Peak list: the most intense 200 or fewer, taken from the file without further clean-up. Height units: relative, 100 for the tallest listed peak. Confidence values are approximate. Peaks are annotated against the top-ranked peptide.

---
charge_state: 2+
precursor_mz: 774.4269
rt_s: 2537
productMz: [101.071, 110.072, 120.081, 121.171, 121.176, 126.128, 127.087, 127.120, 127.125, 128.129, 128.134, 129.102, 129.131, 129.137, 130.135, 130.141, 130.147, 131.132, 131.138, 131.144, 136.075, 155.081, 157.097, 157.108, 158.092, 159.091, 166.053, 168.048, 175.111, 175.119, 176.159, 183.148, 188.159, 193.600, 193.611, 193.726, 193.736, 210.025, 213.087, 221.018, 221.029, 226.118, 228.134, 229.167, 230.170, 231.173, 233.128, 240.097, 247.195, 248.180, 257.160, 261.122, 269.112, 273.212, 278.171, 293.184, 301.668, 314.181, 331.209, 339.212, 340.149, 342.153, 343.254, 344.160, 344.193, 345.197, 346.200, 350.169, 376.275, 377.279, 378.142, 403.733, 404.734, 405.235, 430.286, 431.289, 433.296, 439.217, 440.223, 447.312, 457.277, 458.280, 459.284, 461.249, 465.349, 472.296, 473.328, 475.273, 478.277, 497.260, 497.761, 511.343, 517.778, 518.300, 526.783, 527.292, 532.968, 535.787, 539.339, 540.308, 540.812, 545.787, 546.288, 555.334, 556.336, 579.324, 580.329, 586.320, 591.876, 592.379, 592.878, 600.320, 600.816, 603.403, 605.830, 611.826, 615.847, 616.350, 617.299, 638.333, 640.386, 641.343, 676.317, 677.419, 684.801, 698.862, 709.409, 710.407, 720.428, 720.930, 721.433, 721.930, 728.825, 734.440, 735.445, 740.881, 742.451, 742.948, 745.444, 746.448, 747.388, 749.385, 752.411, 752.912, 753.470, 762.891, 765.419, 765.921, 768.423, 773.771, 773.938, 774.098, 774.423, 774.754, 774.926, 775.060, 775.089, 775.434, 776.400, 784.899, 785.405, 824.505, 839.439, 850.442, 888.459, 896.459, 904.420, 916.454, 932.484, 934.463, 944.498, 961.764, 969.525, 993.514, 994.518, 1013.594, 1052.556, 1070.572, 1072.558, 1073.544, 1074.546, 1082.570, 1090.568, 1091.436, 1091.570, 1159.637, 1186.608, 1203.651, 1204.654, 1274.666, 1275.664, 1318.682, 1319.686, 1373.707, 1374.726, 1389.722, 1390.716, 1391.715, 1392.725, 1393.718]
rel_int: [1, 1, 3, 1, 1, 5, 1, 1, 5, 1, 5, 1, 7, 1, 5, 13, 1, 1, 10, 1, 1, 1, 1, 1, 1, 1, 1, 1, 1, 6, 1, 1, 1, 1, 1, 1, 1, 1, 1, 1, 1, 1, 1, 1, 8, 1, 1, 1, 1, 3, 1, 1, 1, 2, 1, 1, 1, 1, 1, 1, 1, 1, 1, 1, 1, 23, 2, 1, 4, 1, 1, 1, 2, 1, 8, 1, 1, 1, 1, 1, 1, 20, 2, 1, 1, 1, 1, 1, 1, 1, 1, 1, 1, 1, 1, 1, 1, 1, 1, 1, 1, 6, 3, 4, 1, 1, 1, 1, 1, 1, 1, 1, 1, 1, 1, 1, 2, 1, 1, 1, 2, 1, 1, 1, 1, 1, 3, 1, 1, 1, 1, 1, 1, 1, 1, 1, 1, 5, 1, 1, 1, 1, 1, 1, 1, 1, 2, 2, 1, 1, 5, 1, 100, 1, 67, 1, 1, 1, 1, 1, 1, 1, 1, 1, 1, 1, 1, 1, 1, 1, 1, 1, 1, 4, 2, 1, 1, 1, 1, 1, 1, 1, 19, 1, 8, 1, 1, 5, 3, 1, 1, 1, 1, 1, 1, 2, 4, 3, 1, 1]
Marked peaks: 774.423 [precursor(2+)], 774.926 [precursor(2+) isotope], 345.197 [b1], 458.280 [b2], 1090.568 [y10], 130.141 [tag reporter], 131.138 [tag reporter], 1091.570 [y10 isotope], 430.286 [a2], 230.170 [intact tag], 129.131 [tag reporter], 175.119 [y1], 545.787 [y10(2+)], 130.135 [tag reporter], 1203.651 [y11], 126.128 [tag reporter], 127.125 [tag reporter], 128.134 [tag reporter], 993.514 [y9], 555.334 [b3], 1204.654 [y11 isotope], 120.081 [imm F], 546.288 [y10(2+) isotope], 709.409 [b5], 459.284 [b2 isotope], 765.921 [precursor-H2O(2+) isotope], 765.419 [precursor-H2O(2+)], 994.518 [y9 isotope], 346.200 [b1 isotope], 497.260 [y9(2+)], 314.181 [y3-NH3], 158.092 [y1-NH3], 896.459 [y8], 136.075 [imm Y], 1073.544 [y10-NH3], 155.081 [int. PG], 461.249 [y4-NH3], 431.289 [a2 isotope], 129.137 [tag reporter], 556.336 [b3 isotope], 710.407 [b5 isotope], 839.439 [y7], 775.434 [precursor(2+) 2nd isotope], 130.147 [tag reporter], 1074.546 [y10-NH3 isotope], 1070.572 [b8], 1072.558 [y10-H2O], 231.173 [intact tag isotope], 257.160 [y2-NH3], 969.525 [b7], 440.223 [y8-NH3(2+)], 579.324 [y5], 131.144 [tag reporter], 131.132 [tag reporter], 497.761 [y9(2+) isotope], 127.120 [tag reporter], 157.097 [int. GV], 157.108 [y1-H2O], 1275.664 [b10 isotope], 127.087 [int. PG-CO], 1052.556 [b8-H2O], 478.277 [y4], 261.122 [int. PY], 1274.666 [b10], 233.128 [int. PY-CO], 129.102 [int. GV-CO], 128.129 [tag reporter], 331.209 [y3]
Candidate sequences:
* (tmt)-DLPPGPYTFGVR (99%)
Mods: a TMT 6/10/11-plex tag on the N-terminus
Theoretical neutral mass: 1546.8347 Da
Matched intensity: 79%
Cleavages seen: 10 of 11

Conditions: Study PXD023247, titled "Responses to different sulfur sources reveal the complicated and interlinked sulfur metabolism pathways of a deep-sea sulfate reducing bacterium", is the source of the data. The sample was prepared from Oceanidesulfovibrio marinus. Sample details: run type: fraction series; strain: CS1; material: cells. enzyme=trypsin. Precursors were fragmented using HCD; instrument: Q Exactive Plus.